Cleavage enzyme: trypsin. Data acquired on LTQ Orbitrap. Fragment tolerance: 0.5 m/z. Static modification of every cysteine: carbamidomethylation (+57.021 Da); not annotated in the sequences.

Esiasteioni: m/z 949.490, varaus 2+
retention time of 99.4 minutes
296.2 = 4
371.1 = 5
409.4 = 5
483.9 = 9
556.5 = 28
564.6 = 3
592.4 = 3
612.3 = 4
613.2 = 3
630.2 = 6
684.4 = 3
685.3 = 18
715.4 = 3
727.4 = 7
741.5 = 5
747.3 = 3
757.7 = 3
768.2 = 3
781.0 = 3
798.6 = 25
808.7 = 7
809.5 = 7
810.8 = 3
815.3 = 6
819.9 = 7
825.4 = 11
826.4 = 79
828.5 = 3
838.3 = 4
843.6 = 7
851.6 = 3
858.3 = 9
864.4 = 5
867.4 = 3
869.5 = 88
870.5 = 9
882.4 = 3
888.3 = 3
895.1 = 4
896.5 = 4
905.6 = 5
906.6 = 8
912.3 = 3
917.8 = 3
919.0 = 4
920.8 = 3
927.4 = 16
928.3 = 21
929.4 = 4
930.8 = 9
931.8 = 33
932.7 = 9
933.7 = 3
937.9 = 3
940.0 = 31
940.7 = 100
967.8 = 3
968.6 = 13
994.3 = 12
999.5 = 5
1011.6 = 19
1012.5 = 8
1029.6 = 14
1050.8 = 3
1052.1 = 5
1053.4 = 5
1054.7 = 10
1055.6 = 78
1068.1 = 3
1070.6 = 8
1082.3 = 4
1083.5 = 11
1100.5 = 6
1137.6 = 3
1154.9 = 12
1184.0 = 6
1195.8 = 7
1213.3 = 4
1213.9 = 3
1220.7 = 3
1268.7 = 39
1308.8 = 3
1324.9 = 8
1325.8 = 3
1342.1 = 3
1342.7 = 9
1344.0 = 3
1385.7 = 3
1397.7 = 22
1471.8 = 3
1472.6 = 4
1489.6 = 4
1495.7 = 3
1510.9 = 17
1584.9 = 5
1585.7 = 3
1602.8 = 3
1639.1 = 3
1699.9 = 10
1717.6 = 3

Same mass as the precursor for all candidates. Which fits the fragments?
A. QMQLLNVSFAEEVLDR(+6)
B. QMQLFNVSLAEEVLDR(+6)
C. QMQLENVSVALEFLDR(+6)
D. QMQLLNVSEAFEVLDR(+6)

It's C: QMQLENVSVALEFLDR(+6). Matched b and y ions per candidate: 9 for A, 9 for B, 24 for C and 9 for D.

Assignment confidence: 99%
Fragment annotation:
296.2,y2
371.1,b3-NH3
409.4,y3
556.5,y4
612.3,b5-H2O
630.2,b5
685.3,y5
727.4,b6-NH3
798.6,y6
825.4,b7-H2O
826.4,b7-NH3
843.6,b7
851.6,y7-H2O
869.5,y7
870.5,y7 iso1
940.7,p-H2O(2+)
968.6,y8
1011.6,b9-H2O
1029.6,b9
1055.6,y9
1083.5,b10-NH3
1154.9,y10
1195.8,b11-H2O
1268.7,y11
1342.7,b12
1397.7,y12
1471.8,b13-H2O
1510.9,y13
1584.9,b14-H2O
1585.7,b14-H2O iso1
1699.9,b15-H2O